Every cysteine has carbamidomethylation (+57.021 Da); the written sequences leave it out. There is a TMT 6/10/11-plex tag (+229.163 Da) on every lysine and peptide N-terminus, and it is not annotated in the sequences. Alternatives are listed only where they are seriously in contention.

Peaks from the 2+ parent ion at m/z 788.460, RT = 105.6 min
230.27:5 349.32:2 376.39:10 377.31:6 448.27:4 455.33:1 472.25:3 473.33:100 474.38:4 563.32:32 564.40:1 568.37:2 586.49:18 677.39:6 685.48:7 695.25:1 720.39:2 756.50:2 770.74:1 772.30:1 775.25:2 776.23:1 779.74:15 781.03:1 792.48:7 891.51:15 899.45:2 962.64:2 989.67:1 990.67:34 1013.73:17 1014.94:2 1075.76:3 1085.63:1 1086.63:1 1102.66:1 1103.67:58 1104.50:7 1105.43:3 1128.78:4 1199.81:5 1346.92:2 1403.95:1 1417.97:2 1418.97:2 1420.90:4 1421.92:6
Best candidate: FADNDVVIPK
Confidence: 99%
Molecular formula: C67[13C]8H120N14[15N]2O20
Theoretical neutral mass: 1574.9074 Da
Intensity explained: 88%
Cleavages seen: 9 of 9
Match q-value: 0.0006
Observed mass: 1574.905 Da
Peptide ends: one end was not made by the enzyme
Order taken from the database: none
Assignments: {"376.39": "y1", "473.33": "y2", "586.49": "y3", "685.48": "y4", "1013.73": "y7", "1128.78": "y8", "1199.81": "y9", "377.31": "b1", "448.27": "b2", "563.32": "b3", "677.39": "b4", "792.48": "b5", "891.51": "b6", "990.67": "b7", "1103.67": "b8", "1085.63": "b8-18", "1086.63": "b8-17", "349.32": "a1", "1075.76": "a8", "779.74": "precursor-18(2+)", "474.38": "y2 iso1", "564.40": "b3 iso1", "1104.50": "b8 iso1"}

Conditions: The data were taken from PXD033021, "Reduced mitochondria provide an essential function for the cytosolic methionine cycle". The sample derives from Paratrimastix pyriformis. Experimental condition: material: cells; tmt channels: differential centrifugation subcellular fractions (LOPIT). Protease used: trypsin. How were the spectra acquired? On Orbitrap Fusion, using CID. Low-resolution MS/MS; allow 0.5 m/z on fragment masses.